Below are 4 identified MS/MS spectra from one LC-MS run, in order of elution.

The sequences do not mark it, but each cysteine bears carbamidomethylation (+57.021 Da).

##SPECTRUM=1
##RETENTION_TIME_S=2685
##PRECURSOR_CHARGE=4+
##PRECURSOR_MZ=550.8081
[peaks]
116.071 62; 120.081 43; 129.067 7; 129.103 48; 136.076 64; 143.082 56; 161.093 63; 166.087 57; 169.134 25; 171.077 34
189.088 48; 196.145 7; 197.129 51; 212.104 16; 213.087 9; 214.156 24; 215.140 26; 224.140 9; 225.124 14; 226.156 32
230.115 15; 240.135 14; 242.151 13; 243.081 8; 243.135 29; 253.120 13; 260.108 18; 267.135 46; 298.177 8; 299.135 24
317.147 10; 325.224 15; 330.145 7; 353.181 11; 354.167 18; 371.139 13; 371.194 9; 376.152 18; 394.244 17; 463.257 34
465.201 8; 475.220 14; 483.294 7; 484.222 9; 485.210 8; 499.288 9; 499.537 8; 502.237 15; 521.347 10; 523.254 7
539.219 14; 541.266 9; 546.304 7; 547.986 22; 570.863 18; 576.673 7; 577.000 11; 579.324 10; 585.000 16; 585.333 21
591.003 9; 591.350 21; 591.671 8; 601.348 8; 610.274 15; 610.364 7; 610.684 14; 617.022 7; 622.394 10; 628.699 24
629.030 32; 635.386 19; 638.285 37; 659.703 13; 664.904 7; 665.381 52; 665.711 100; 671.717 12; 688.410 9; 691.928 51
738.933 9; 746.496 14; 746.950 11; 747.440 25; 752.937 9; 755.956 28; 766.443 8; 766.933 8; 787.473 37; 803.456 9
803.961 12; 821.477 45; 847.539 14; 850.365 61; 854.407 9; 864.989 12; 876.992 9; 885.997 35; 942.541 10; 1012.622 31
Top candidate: STQLEMQLEKPKPVKPVTF
Chance of being right: 0.99
PTMs: none; From protein: CDK-activating kinase assembly factor MAT1 (MNAT1, P51948); Protein positions: 205-223; Measured neutral mass: 2199.203 Da
Explained peaks: y(1) at 166.087 | y(2) at 267.135 | y(4) at 463.257 | y(5) at 591.350 | y(7) at 787.473 | y(7)^2 at 394.244 | y(9) at 1012.622 | y(10)^2 at 570.863 | y(11)^2 at 635.386 | y(12)^2 at 691.928 | y(13)^2 at 755.956 | y(14)^2 at 821.477 | y(14)^3 at 547.986 | y(15)^2 at 885.997 | y(15)^3 at 591.003 | y(16)^2 at 942.541 | y(16)^3 at 628.699 | b(2) at 189.088 | b(3) at 317.147 | y(13)-H2O^2 at 746.950 | y(13)-NH3^2 at 747.440 | y(15)-H2O^2 at 876.992 | b(2)-H2O at 171.077 | b(3)-H2O at 299.135 | b(5)-H2O at 541.266 | a(2) at 161.093 | prec-H2O^4 at 546.304 | PVT internal at 298.177 | KPV internal at 325.224 | QLE-H2O internal at 353.181 | QLE internal at 371.194 | EKPK internal at 483.294 | QLEK internal at 499.288 | QLEM internal at 502.237 | PVKPV internal at 521.347 | PVKPVT internal at 622.394 | immonium F at 120.081 | y(16)^3+i at 629.030

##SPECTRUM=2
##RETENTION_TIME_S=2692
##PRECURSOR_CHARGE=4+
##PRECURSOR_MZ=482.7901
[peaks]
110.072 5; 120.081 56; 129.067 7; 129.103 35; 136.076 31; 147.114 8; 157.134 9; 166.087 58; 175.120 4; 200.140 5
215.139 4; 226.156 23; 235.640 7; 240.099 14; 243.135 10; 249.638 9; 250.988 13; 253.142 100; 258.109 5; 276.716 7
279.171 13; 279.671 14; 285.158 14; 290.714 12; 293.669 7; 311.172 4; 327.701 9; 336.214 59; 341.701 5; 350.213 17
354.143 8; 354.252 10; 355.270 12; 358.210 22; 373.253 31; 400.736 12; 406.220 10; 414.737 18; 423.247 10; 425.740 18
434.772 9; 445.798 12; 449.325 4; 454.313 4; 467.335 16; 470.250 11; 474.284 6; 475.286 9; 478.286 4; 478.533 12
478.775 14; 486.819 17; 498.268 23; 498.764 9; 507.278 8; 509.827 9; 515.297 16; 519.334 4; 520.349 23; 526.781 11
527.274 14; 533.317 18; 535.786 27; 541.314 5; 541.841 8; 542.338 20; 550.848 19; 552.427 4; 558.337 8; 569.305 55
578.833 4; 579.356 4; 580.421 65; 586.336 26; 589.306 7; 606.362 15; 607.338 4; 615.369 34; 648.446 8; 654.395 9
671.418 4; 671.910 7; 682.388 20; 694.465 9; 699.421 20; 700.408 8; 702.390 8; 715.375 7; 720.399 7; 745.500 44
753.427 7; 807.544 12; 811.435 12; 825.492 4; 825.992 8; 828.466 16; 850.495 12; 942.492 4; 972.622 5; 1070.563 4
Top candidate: KRTEALEQGGLPKKLIF
Chance of being right: 0.99
PTMs: none; From protein: Cyclin-dependent kinase 7 (CDK7, P50613); Protein positions: 330-346; Measured neutral mass: 1927.131 Da
Explained peaks: y(1) at 166.087 | y(2) at 279.171 | y(4) at 520.349 | y(5) at 648.446 | y(6) at 745.500 | y(6)^2 at 373.253 | y(9) at 972.622 | y(9)^2 at 486.819 | y(10)^2 at 550.848 | y(11)^2 at 615.369 | y(12)^2 at 671.910 | b(4) at 515.297 | b(5) at 586.336 | b(5)^2 at 293.669 | b(6) at 699.421 | b(6)^2 at 350.213 | b(7) at 828.466 | b(7)^2 at 414.737 | b(9)^2 at 507.278 | b(10) at 1070.563 | b(10)^2 at 535.786 | b(15)^2 at 825.492 | y(10)-NH3^2 at 542.338 | y(11)-H2O^2 at 606.362 | b(4)-NH3 at 498.268 | b(4)-NH3^2 at 249.638 | b(5)-NH3 at 569.305 | b(5)-NH3^2 at 285.158 | b(6)-NH3 at 682.388 | b(6)-NH3^2 at 341.701 | b(7)-NH3 at 811.435 | b(7)-NH3^2 at 406.220 | b(8)-NH3^2 at 470.250 | b(9)-NH3^2 at 498.764 | b(10)-H2O^2 at 526.781 | b(10)-NH3^2 at 527.274 | a(5) at 558.337 | a(6) at 671.418 | prec-H2O^4 at 478.286 | prec-NH3^4 at 478.533 | LE-CO internal at 215.139 | PK internal at 226.156 | EQ-H2O internal at 240.099 | LE internal at 243.135 | EQ internal at 258.109 | PKK internal at 354.252 | KLI internal at 355.270 | LPKK internal at 467.335 | PKKLI internal at 580.421 | immonium F at 120.081 | b(15)^2+i at 825.992

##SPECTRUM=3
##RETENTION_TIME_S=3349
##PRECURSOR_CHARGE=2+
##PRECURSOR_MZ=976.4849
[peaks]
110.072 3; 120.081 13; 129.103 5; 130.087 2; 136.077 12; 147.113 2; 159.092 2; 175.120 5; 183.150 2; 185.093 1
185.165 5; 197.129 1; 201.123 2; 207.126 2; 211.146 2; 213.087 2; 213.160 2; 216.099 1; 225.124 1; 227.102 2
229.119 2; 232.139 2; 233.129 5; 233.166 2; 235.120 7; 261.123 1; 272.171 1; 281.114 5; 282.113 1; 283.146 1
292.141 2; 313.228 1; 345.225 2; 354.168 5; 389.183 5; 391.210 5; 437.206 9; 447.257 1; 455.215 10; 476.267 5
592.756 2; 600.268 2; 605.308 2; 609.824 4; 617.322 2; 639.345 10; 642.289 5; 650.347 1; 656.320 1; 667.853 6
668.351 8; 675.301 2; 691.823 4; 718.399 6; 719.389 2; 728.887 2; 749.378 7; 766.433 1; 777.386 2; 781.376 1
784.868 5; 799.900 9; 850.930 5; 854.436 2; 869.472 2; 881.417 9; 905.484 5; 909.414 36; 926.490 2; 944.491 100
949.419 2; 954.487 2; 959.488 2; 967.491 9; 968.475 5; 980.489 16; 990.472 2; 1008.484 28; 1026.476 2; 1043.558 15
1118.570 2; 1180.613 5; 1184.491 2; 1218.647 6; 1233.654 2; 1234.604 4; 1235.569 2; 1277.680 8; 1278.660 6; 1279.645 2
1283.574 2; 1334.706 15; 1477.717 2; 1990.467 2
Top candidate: (-17.03)-QIETYGPHVPELEMLGR
Chance of being right: 0.99
PTMs: cyclisation to pyroglutamate on the N-terminus; From protein: CDK-activating kinase assembly factor MAT1 (MNAT1, P51948); Protein positions: 252-268; Measured neutral mass: 1950.955 Da
Explained peaks: y(1) at 175.120 | y(2) at 232.139 | y(3) at 345.225 | y(4) at 476.267 | y(5) at 605.308 | y(6) at 718.399 | y(8) at 944.491 | y(9) at 1043.558 | y(10) at 1180.613 | y(11) at 1277.680 | y(11)^2 at 639.345 | y(12) at 1334.706 | y(12)^2 at 667.853 | y(13)^2 at 749.378 | y(14)^2 at 799.900 | b(2) at 225.124 | b(3) at 354.168 | b(4) at 455.215 | b(6) at 675.301 | b(8) at 909.414 | b(9) at 1008.484 | y(8)-H2O at 926.490 | b(4)-H2O at 437.206 | b(5)-H2O at 600.268 | b(9)-H2O at 990.472 | a(2) at 197.129 | a(8) at 881.417 | a(9) at 980.489 | prec-H2O^2 at 967.491 | PH-CO internal at 207.126 | PE internal at 227.102 | PH internal at 235.120 | GPH internal at 292.141 | GPHV internal at 391.210 | immonium H at 110.072 | immonium Y at 136.077 | y(12)^2+i at 668.351

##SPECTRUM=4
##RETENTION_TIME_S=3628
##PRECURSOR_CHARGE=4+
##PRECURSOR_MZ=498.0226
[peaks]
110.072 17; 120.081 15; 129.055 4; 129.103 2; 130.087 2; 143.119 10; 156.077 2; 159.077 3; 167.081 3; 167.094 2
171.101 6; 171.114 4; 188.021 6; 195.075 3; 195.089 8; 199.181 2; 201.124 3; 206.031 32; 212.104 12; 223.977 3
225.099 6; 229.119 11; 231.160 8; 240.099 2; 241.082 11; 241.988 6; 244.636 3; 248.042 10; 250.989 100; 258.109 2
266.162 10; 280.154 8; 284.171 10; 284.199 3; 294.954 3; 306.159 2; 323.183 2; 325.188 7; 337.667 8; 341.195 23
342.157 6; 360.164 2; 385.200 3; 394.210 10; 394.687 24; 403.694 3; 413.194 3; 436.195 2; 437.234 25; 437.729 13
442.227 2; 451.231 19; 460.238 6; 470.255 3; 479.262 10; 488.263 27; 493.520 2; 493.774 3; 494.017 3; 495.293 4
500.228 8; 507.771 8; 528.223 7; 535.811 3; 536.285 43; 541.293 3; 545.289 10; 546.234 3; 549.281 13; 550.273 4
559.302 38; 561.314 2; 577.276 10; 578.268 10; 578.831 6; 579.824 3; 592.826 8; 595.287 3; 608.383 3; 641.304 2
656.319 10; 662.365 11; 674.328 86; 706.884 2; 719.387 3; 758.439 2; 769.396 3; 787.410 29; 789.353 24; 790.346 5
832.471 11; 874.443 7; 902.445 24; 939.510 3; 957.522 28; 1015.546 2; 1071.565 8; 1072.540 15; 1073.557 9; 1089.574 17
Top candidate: QELSHPNIIGLLDAFGHK
Chance of being right: 0.99
PTMs: none; From protein: Cyclin-dependent kinase 7 (CDK7, P50613); Protein positions: 67-84; Measured neutral mass: 1988.061 Da
Explained peaks: y(2) at 284.171 | y(3) at 341.195 | y(3)^2 at 171.101 | y(4) at 488.263 | y(4)^2 at 244.636 | y(5) at 559.302 | y(5)^2 at 280.154 | y(6) at 674.328 | y(6)^2 at 337.667 | y(7) at 787.410 | y(7)^2 at 394.210 | y(9) at 957.522 | y(9)^2 at 479.262 | y(10)^2 at 535.811 | b(2) at 258.109 | b(5) at 595.287 | b(7)^2 at 403.694 | b(8)^2 at 460.238 | b(10) at 1089.574 | b(10)^2 at 545.289 | y(1)-H2O at 129.103 | y(1)-NH3 at 130.087 | y(2)-H2O at 266.162 | y(3)-H2O at 323.183 | y(6)-H2O at 656.319 | y(7)-H2O at 769.396 | y(7)-H2O^2 at 385.200 | y(9)-H2O at 939.510 | y(9)-H2O^2 at 470.255 | b(2)-H2O at 240.099 | b(2)-NH3 at 241.082 | b(5)-H2O at 577.276 | b(7)-NH3 at 789.353 | b(7)-H2O^2 at 394.687 | b(8)-NH3 at 902.445 | b(8)-H2O^2 at 451.231 | b(9)-H2O^2 at 507.771 | b(10)-H2O at 1071.565 | b(10)-NH3 at 1072.540 | b(10)-H2O^2 at 536.285 | b(11)-H2O^2 at 592.826 | b(13)-H2O^2 at 706.884 | prec-H2O^4 at 493.520 | IG-CO internal at 143.119 | GH-CO internal at 167.094 | IG internal at 171.114 | GH internal at 195.089 | LS internal at 201.124 | PN internal at 212.104 | SH internal at 225.099 | LD internal at 229.119 | IIG internal at 284.199 | PNI internal at 325.188 | FGH internal at 342.157 | AFGH internal at 413.194 | SHPN internal at 436.195 | PNIIG internal at 495.293 | PNIIGL internal at 608.383 | immonium H at 110.072 | immonium F at 120.081 | prec-H2O^4+i at 493.774

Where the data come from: The sample was obtained from Homo sapiens. The spectra were recorded with HCD fragmentation.